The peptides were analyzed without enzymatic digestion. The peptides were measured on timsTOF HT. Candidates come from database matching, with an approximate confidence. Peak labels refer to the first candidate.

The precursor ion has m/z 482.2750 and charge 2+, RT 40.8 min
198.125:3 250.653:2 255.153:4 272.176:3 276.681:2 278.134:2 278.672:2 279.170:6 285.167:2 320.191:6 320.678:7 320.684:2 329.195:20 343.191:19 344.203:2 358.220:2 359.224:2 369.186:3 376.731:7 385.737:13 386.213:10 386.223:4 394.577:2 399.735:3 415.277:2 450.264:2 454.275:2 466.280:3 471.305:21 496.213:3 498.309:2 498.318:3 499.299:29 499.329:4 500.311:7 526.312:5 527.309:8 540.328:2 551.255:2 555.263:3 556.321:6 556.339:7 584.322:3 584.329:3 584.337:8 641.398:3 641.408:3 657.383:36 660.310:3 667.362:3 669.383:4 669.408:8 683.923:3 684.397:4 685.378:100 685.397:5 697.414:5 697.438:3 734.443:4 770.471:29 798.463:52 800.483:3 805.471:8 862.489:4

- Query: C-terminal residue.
  Phenylalanine, symbol F.

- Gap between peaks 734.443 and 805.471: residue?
  Observed difference: 71.028. Matching residue: alanine (A). Residue mass: 71.037.

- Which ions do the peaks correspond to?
  279.17 -> y2, 734.44 -> y5, 805.47 -> y6, 862.49 -> y7, 386.21 -> b4, 499.30 -> b5, 685.38 -> b6, 343.19 -> b6^2+, 798.46 -> b7, 399.74 -> b7^2+, 369.19 -> b4-NH3, 667.36 -> b6-H2O, 358.22 -> a4, 471.31 -> a5, 657.38 -> a6, 770.47 -> a7, 285.17 -> internal-GAR, 527.31 -> internal-ARIW

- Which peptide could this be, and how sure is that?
  TGARIWLF
Reliability: 0.99

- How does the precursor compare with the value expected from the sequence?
  Computed m/z 482.2742, giving +1.7 ppm error.

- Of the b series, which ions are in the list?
  b4, b5, b6 and b7.

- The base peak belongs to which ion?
  For m/z 685.378, the assignment is b6: the first 6 residues (TGARIW), charge 1+.